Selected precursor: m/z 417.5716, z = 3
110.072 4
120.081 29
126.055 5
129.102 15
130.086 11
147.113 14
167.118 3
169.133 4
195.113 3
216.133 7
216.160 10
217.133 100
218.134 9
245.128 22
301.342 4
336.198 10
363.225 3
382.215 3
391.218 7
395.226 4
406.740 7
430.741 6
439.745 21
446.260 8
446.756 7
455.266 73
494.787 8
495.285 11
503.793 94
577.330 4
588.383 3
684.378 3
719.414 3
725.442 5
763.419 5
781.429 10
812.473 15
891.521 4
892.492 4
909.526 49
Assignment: PFPPSHRLTAK, probability 0.99
Modified residues: none
Elemental formula: C58H91N17O14
Calculated monoisotopic mass: 1249.6931 Da
Backbone bonds with an ion: 7 of 10
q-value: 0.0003
Protein match: Protein phosphatase 3 catalytic subunit alpha (Ppp3ca, P63328)
Residues: 22-32
Residues the ladder does not order: R7-A10
Matched peaks:
a2+: 217.133
y9++: 503.793
y8++: 455.266
y8+: 909.526
immonium F: 120.081
b2+: 245.128
y1-H2O+: 129.102
y7+: 812.473
y1+: 147.113
y9-NH3++: 495.285
y1-NH3+: 130.086
y9+++: 336.198
a2+ M+1: 218.134
y9-H2O++: 494.787
y8-H2O++: 446.260
y8-NH3++: 446.756
y7++: 406.740
y6+: 725.442
y10++: 577.330
immonium H: 110.072
y8-NH3+: 892.492
y8-H2O+: 891.521
y6++: 363.225
y5+: 588.383
int. PP: 195.113
int. PP-CO: 167.118

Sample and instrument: This sample is of Mus musculus origin. The sample: strain: C57BL/10J; extract: SDS lysate, MED FASP LysC and trypsin digest. The digestion used trypsin. Instrument: Q Exactive HF, HCD.